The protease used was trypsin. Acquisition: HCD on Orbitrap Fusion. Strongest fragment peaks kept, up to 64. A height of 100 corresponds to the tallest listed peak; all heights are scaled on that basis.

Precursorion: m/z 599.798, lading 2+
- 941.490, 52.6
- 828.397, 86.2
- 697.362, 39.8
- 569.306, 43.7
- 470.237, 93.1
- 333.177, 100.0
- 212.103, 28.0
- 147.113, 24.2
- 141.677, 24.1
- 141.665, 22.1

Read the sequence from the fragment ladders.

The precursor sits at m/z 599.798 with charge 2+, so the neutral mass is 1197.581 Da.

y series | from C-terminus | start H2O + H+ (19.018):
y1 147.113: +128.095 = K
y ion 333.177: +186.064 = a gap that could be W, or A + D, or E + G
y ion 470.237: +137.060 = H
y ion 569.306: +99.069 = V
y ion 697.362: +128.056 = Q
y ion 828.397: +131.035 = M
y ion 941.490: +113.093 = L/I
Remainder from the last y ion to MH+: 257.10 = a gap that could be A + W, or C(+57.02) + P, or E + Q

Sequence with mass gaps: <257.10>LMQVH<186.064>K. Each L may be isoleucine.

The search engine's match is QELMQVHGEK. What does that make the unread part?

Gap 257.10 -> QE (257.101)
Gap 186.064 -> GE (186.064)
Its calculated mass is 1197.581 Da, and the precursor gives 1197.581.

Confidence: 0.99
Fragment annotation:
y1+ +K: 147.113
y3+ +GE: 333.177
y4+ +H: 470.237
y5+ +V: 569.306
y6+ +Q: 697.362
y7+ +M: 828.397
y8+ +L: 941.490